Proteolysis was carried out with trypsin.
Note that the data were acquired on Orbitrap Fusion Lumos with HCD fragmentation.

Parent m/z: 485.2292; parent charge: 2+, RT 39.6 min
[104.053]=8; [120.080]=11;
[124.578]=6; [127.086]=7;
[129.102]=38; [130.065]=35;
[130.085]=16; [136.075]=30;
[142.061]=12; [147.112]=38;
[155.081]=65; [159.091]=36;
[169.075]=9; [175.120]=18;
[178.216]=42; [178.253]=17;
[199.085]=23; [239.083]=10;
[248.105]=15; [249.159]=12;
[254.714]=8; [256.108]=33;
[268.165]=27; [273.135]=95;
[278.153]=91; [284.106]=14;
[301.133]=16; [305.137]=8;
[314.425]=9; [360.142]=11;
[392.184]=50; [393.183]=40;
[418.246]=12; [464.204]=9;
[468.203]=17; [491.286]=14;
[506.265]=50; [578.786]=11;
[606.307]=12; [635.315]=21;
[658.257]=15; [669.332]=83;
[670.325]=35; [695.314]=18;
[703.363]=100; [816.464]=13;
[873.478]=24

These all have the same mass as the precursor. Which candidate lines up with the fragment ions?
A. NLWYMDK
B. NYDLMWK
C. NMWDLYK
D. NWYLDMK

NWYLDMK (D). Ion types: b and y; matched: 2 for A, 1 for B, 1 for C and 6 for D.

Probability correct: 0.98
Peaks accounted for:
104.05,M immonium
129.10,y1-H2O
130.09,y1-NH3
136.08,Y immonium
147.11,y1
159.09,W immonium
273.14,a2
278.15,y2
284.11,b2-NH3
301.13,b2
392.18,internal YLD
393.18,y3
506.27,y4
669.33,y5